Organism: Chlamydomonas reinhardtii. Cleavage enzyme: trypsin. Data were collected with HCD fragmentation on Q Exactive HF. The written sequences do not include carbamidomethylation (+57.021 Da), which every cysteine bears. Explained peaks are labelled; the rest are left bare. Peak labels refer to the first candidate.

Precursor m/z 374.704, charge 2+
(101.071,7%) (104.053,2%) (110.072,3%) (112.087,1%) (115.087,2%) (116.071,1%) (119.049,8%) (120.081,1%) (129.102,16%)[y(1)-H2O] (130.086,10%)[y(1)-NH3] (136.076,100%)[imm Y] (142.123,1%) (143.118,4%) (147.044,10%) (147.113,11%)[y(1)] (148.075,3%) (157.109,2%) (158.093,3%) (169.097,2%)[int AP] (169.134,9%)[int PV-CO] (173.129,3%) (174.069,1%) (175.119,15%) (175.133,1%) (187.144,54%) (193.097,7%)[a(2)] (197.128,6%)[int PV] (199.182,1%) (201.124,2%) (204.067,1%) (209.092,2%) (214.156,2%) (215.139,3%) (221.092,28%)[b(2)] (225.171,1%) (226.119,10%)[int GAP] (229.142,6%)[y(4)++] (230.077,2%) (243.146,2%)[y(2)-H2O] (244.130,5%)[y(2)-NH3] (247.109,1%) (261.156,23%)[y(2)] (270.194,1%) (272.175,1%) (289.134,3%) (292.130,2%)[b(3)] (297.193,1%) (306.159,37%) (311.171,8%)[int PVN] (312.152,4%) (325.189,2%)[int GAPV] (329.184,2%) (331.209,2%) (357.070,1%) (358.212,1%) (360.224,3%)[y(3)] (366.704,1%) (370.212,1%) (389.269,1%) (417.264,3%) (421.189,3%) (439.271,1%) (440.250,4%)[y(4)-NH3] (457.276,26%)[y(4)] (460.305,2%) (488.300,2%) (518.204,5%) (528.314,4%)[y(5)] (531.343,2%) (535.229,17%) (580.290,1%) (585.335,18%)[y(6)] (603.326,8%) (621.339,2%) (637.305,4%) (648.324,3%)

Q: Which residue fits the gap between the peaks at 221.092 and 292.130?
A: The residue matching the gap of 71.038 is alanine (A), residue mass 71.037.

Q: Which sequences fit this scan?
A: YGAPVNK
Reliability: near certain

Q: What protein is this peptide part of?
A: AAA+ ATPase domain-containing protein (CHLRE_14g627576v5, A0A2K3CYE9), residues 2199 to 2205.

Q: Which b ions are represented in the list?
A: b2 and b3.